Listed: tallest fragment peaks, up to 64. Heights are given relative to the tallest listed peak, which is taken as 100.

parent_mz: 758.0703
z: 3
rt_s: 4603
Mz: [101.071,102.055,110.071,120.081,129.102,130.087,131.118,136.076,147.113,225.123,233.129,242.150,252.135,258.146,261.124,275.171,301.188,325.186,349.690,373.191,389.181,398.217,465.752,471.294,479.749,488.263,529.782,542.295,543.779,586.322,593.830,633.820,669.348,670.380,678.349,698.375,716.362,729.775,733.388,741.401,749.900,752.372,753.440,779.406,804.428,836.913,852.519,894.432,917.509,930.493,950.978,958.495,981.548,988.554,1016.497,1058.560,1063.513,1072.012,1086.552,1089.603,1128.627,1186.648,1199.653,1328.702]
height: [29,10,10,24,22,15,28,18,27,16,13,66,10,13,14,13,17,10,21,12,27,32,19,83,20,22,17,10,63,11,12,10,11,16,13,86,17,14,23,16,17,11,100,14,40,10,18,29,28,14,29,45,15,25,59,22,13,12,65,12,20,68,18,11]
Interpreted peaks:
147.11 → y1
275.17 → y2
471.29 → y4
586.32 → y5
733.39 → y6
804.43 → y7
917.51 → y8
988.55 → y9
1089.60 → y10
1186.65 → y11
593.83 → y11++
698.38 → b6
349.69 → b6++
398.22 → b7++
958.50 → b8
479.75 → b8++
1086.55 → b9
543.78 → b9++
678.35 → b12++
129.10 → y1-H2O
130.09 → y1-NH3
258.15 → y2-NH3
716.36 → y6-NH3
779.41 → y14-NH3++
633.82 → b11-H2O++
669.35 → b12-H2O++
670.38 → a6
930.49 → a8
1058.56 → a9
233.13 → int(PY-CO)
261.12 → int(PY)
325.19 → int(PVQ)
389.18 → int(PYQ)
101.07 → imm Q
110.07 → imm H
120.08 → imm F
136.08 → imm Y
Proposed peptide: TVRHGFPYQPTALAFDPVQK (0.99)
Mods: none
Error: +4.0 ppm
Share of listed intensity explained: 61%
Bond coverage: 13 of 19
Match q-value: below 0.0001
From protein: Syntaxin-binding protein 5-like (Stxbp5l, Q5DQR4)
Position in protein: 63-82
Taxon: Mus musculus
Order not fixed by the main ion series: T1-F6, P17-V18
Likely interfering peptide: IQMLDDTQEAFEVPQRAPGK [z=3] - b2 242.15, y3 301.19, b3 373.19, y7 753.44, y9 981.55, y11 1199.65, y12 1328.70

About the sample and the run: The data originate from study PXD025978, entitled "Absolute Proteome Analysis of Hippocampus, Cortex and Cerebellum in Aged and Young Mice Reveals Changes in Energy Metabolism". Sample: Mus musculus. Recorded for this sample: strain: C57BL/10J; extract: SDS lysate, MED FASP LysC and trypsin digest. The digest was prepared with trypsin. Instrument: Q Exactive HF (fragmentation by HCD).